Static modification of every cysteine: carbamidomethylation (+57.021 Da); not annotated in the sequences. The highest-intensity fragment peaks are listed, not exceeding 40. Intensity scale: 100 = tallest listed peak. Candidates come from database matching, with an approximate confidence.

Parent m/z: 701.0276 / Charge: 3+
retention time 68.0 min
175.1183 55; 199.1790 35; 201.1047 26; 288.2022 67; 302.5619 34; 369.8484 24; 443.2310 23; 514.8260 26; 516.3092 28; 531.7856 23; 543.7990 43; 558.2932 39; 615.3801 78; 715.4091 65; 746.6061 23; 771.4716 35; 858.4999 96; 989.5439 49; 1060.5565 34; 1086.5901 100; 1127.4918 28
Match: AELGDSSQVGAPMSGVVVEIR (0.90)
Modified residues: none
Calculated monoisotopic mass: 2100.0521 Da
Matched intensity: 59%
Bond coverage: 8 of 20
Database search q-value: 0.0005
Measured neutral mass: 2100.061 Da
Peaks accounted for: y1 175.1183; y2 288.2022; y4 516.3092; y10 2+ 543.7990; y5 615.3801; y7 771.4716; y8 858.4999; y9 989.5439; y10 1086.5901

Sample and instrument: Sample from Aspergillus brasiliensis CBS 101740. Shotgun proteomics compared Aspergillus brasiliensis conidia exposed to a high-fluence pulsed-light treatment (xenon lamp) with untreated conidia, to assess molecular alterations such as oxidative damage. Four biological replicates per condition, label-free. Sample details: strain: CBS 101740; material: conidia; treatment: untreated control; dose: 0 J/cm2. The sample was digested using trypsin. Measurements were performed with Q Exactive HF as the instrument.